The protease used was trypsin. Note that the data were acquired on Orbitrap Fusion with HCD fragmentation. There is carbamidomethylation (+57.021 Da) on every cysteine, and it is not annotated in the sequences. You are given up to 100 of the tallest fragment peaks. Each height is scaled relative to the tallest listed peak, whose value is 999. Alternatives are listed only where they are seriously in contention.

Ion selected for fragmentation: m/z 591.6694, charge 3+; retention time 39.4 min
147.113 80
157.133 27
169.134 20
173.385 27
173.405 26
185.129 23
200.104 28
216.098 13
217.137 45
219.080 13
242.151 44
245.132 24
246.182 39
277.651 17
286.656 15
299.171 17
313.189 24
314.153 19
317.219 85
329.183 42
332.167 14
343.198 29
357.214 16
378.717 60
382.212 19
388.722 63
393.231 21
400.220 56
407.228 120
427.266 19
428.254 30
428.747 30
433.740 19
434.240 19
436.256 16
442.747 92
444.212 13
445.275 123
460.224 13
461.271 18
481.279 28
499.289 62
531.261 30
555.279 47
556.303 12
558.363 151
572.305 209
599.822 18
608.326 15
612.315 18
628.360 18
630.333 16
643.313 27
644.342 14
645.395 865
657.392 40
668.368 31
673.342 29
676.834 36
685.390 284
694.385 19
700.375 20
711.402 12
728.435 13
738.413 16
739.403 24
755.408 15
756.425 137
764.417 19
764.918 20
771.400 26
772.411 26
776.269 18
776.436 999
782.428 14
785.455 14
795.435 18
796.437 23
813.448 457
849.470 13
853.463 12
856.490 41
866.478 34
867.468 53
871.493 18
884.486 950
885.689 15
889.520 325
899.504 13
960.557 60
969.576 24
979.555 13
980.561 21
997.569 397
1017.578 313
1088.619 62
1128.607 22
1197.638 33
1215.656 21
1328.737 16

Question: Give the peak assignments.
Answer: 147.113 y1, 157.133 internal LA-CO, 185.129 internal LA, 200.104 internal QA, 216.098 internal SQ, 217.137 internal LM-CO, 219.080 internal MS, 242.151 internal QL, 245.132 internal LM, 246.182 y2, 277.651 b5-H2O²⁺, 286.656 b5²⁺, 299.171 internal QAV, 313.189 internal QLA, 314.153 internal LMS-H2O, 317.219 y3, 329.183 internal SQL, 332.167 internal LMS, 343.198 b6²⁺, 357.214 b3, 378.717 b7²⁺, 388.722 y7²⁺, 400.220 internal SQLA, 407.228 b8²⁺, 427.266 y4-H2O, 428.254 y4-NH3, 433.740 b9-H2O²⁺, 434.240 b9-H2O²⁺ 13C, 436.256 y8-H2O²⁺, 442.747 b9²⁺, 444.212 internal LDSQ, 445.275 y4, 460.224 internal MSIQ, 499.289 b10²⁺, 555.279 b5-NH3, 558.363 y5, 572.305 b5, 608.326 b12²⁺, 645.395 y6, 657.392 a6, 668.368 b6-NH3, 685.390 b6, 728.435 a7, 738.413 b7-H2O, 739.403 b7-NH3, 755.408 b15-H2O²⁺, 756.425 b7, 764.417 b15²⁺, 764.918 b15²⁺ 13C, 776.436 y7, 785.455 a8, 795.435 b8-H2O, 813.448 b8, 856.490 a9, 866.478 b9-H2O, 867.468 b9-NH3, 884.486 b9, 889.520 y8, 960.557 y9, 969.576 a10, 979.555 b10-H2O, 997.569 b10, 1017.578 y10, 1088.619 y11, 1128.607 b11, 1197.638 b12-H2O, 1328.737 b13

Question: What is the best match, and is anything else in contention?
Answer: KLDSQLAGALMSIQAVK [confident]

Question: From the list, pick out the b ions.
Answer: b3, b5, b6, b7, b8, b9, b10, b11, b12, b13 and b15.